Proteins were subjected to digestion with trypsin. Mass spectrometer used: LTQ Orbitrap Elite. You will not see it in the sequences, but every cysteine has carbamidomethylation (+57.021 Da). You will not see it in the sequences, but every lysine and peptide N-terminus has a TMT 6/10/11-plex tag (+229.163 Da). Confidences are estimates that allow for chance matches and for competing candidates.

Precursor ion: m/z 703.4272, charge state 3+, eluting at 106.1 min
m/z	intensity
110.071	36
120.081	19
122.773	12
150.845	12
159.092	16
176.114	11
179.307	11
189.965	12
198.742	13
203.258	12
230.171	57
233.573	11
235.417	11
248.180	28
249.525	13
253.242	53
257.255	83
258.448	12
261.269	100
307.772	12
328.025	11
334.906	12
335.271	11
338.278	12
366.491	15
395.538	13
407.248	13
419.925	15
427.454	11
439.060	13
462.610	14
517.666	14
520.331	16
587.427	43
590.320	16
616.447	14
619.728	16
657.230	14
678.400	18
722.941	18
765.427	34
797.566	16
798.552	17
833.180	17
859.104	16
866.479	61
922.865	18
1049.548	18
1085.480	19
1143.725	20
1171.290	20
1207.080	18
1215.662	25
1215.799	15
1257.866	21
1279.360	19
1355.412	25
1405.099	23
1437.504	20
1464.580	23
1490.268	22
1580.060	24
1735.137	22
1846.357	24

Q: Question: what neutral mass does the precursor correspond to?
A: Subtract 1.00728 from the m/z and multiply the result by 3: 2107.260 Da.

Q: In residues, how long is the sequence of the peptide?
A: 14 amino acid residues.

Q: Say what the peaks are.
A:
520.331: y3
678.400: y5
765.427: y6
866.479: y7
587.427: b1
797.566: b3
1143.725: b6
120.081: imm. F
230.171: cleaved tag

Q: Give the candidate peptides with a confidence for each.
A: KPIQFAVTSGTSGK
Chance of being right: 0.99
Other candidates: none close

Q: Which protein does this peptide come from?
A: GH3 domain-containing protein (MGAL_10B005434, A0A8B6HM57), residues 168 to 181.

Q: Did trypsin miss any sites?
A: Missed cleavages: none.

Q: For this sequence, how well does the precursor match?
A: That is an error of -0.6 ppm, since the calculated m/z is 703.4276.

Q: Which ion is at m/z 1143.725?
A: The peak at m/z 1143.725 is b6: the first 6 residues (KPIQFA), charge 1+.